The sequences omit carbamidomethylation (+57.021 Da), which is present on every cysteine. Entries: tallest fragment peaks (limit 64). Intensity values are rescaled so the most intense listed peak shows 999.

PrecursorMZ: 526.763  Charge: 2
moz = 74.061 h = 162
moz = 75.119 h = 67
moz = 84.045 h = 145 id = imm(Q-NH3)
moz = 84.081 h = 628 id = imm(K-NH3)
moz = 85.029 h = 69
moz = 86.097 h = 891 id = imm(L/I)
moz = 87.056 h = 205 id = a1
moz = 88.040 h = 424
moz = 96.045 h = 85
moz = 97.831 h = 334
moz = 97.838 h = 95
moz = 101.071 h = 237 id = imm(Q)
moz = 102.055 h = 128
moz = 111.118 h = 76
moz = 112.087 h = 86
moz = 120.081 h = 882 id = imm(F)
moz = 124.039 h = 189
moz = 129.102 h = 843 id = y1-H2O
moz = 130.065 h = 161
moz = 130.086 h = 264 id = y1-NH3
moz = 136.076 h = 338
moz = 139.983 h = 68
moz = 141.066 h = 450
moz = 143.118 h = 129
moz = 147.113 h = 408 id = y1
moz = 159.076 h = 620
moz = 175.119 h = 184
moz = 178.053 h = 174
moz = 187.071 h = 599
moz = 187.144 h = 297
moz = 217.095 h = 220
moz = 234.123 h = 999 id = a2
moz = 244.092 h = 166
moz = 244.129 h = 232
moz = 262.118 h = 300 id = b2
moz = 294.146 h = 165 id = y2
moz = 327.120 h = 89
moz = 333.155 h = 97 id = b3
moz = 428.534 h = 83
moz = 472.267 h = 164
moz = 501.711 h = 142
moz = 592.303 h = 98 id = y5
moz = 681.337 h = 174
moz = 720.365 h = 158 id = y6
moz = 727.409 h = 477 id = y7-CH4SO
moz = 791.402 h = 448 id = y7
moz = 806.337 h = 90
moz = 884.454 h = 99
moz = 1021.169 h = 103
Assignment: NFAQANLM[+15.9949]K
Confidence: 99%
Modifications: oxidation on M8 | Calculated monoisotopic mass: 1051.5121 Da | Share of listed intensity explained: 53% | Bond coverage: 5 of 8 | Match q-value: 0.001 | Order not shown by the fragments: N1-F2, A5-L7

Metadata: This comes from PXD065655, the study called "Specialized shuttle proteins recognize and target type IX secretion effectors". Organism: Flavobacterium johnsoniae. The study asks which PorP/SprF-like shuttle proteins recognize Type B C-terminal domains (CTDs) of type IX secretion substrates in Flavobacterium johnsoniae. Strains producing sfGFP fused to various CTDs, or periplasmic sfGFP as a control, were cross-linked and anti-GFP pull-downs were analysed by label-free quantitative proteomics, with three biological replicates each injected three times. The protease here was trypsin. MS used: Q Exactive Plus. Note that fragments of known charge are reported as if singly charged.